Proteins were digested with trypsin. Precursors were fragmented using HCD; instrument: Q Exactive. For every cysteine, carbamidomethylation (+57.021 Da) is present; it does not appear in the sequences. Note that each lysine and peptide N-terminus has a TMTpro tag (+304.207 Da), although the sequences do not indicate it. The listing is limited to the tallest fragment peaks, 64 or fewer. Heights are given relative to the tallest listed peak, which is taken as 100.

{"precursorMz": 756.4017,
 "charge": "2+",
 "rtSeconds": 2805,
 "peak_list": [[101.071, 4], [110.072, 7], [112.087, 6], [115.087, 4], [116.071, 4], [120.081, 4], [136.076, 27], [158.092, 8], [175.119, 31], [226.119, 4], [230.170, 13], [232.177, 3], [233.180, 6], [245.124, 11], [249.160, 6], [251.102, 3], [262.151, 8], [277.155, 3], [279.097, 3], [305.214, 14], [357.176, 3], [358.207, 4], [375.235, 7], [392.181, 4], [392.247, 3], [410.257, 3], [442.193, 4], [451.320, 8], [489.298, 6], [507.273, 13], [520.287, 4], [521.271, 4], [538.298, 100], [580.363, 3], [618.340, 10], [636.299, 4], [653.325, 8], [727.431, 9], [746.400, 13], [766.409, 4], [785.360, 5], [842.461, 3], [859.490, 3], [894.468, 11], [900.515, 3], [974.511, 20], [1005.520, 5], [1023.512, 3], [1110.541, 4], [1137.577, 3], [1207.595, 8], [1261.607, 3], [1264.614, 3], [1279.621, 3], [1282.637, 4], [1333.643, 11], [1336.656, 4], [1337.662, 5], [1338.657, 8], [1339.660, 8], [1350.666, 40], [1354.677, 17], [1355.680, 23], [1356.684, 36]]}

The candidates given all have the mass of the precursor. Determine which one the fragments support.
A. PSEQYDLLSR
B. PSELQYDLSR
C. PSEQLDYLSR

Result: C, PSEQLDYLSR. Series b and y, matched ions: 11 for A, 11 for B and 15 for C.

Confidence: high
Annotation:
101.071	imm. Q
112.087	imm. R-NH3
136.076	imm. Y
158.092	y1-NH3+
175.119	y1+
245.124	y2-NH3+
249.160	int YL-CO
251.102	int DY-CO
262.151	y2+
277.155	int YL
279.097	int DY
305.214	whole tag
357.176	int QLD
358.207	y3-NH3+
375.235	y3+
392.181	int LDY
489.298	b2+
520.287	y4-H2O+
521.271	y4-NH3+
538.298	y4+
618.340	b3+
636.299	y5-NH3+
653.325	y5+
746.400	b4+
766.409	y6+
842.461	b5-NH3+
859.490	b5+
894.468	y7+
974.511	b6+
1023.512	y8+
1110.541	y9+
1137.577	b7+